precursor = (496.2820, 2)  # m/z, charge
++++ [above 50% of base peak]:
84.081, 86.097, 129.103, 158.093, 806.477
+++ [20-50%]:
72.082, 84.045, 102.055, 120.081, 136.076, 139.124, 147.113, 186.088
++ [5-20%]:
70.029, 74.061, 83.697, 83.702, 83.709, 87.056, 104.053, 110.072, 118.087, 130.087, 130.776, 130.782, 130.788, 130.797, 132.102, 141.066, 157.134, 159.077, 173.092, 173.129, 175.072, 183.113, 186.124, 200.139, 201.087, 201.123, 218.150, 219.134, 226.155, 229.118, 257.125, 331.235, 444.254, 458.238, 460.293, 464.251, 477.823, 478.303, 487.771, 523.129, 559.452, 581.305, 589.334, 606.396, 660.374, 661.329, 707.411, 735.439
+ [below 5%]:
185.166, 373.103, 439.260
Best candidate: NAAEKFLAK 99%
Mods: none
Molecular formula: C45H74N12O13
Monoisotopic mass: 990.5498 Da
Precursor mass error: -0.4 ppm
Intensity explained: 58%
Bonds covered: 8 of 8
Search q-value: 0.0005
Protein match: Interferon-inducible double-stranded RNA-dependent protein kinase activator A (PRKRA, O75569)
Protein positions: 183-191
Species: Homo sapiens
Ions assigned: E-H2O immonium = 84.045 | K-NH3 immonium = 84.081 | L/I immonium = 86.097 | a1+ = 87.056 | E immonium = 102.055 | F immonium = 120.081 | y1-H2O+ = 129.103 | y1-NH3+ = 130.087 | y1+ = 147.113 | a2+ = 158.093 | b2+ = 186.088 | y2-H2O+ = 200.139 | y2-NH3+ = 201.123 | y2+ = 218.150 | b3+ = 257.125 | y3+ = 331.235 | y8++ = 439.260 | y4-H2O+ = 460.293 | y4+ = 478.303 | parent-NH3++ = 487.771 | y5+ = 606.396 | b6+ = 661.329 | y6+ = 735.439 | y7+ = 806.477

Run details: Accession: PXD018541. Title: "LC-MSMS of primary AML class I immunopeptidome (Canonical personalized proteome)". Sample from Homo sapiens. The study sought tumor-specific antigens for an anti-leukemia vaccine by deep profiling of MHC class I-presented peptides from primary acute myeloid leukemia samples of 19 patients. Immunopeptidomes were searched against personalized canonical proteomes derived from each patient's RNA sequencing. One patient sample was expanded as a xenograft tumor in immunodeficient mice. Conditions of this sample: material: leukemic blasts; clinical group: acute myeloid leukemia; extract: MHC class I peptides. No protease step here; the peptides were measured undigested. Instrument = Q Exactive HF.